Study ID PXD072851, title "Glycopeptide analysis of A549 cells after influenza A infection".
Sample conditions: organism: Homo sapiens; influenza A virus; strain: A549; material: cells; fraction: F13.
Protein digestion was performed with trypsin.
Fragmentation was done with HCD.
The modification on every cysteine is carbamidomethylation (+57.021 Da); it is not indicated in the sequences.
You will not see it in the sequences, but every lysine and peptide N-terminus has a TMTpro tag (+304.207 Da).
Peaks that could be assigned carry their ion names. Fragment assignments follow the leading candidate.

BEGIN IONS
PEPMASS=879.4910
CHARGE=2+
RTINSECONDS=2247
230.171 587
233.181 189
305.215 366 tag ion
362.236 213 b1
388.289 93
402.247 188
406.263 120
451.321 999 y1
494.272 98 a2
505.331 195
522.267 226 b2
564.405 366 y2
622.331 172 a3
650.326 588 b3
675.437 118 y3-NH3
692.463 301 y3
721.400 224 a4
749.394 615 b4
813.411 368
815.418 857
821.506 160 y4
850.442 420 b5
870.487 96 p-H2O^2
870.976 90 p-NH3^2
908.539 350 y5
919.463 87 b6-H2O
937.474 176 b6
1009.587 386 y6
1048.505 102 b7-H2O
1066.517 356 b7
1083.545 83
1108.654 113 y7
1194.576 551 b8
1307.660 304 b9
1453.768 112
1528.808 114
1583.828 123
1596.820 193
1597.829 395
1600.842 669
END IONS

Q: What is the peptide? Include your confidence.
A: {"GCQVTSEQIK": "99%"}

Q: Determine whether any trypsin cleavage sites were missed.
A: No missed cleavages.

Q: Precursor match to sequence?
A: Expected m/z 879.4892; deviation +2.0 ppm.